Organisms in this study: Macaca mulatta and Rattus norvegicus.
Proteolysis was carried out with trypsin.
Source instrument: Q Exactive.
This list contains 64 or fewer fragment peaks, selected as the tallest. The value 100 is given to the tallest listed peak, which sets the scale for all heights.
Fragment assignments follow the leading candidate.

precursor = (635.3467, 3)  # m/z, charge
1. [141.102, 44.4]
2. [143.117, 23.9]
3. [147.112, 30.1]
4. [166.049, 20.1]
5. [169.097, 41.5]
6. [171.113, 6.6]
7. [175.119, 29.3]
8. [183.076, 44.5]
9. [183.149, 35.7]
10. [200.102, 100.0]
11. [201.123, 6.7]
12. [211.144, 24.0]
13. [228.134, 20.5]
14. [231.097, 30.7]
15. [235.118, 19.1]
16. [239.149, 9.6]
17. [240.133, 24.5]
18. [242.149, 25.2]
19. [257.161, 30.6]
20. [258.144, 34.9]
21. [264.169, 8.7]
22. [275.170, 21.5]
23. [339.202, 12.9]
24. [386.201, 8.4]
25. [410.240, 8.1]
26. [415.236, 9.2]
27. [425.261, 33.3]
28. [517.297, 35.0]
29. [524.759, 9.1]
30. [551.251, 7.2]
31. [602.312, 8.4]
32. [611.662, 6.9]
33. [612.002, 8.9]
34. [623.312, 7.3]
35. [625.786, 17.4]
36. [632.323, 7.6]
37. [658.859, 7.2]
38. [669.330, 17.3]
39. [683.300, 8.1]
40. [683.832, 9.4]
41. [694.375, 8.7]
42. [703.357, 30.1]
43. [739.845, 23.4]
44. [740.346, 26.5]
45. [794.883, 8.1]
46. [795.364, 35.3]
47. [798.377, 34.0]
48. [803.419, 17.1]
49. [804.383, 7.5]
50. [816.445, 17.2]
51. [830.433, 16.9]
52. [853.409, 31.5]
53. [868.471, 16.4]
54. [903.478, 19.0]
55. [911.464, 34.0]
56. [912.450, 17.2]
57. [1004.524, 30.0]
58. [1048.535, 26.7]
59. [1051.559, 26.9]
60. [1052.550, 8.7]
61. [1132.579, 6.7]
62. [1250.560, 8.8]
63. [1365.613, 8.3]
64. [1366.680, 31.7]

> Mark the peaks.
y(1)	147.112
y(2)	275.170
y(4)	517.297
y(5)	632.323
y(6)	703.357
y(7)	816.445
y(8)	903.478
y(9)	1004.524
y(10)	1132.579
y(12)	1366.680
y(15)++	868.471
y(16)+++	611.662
b(2)	169.097
b(4)	410.240
b(13)++	694.375
y(2)-H2O	257.161
y(2)-NH3	258.144
y(3)-H2O	386.201
y(14)-NH3++	803.419
b(3)-H2O	264.169
a(2)	141.102
internal PLQ	339.202
y(16)+++ 13C	612.002

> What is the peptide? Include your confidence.
APLQKPHQTSLADLEQK (99%)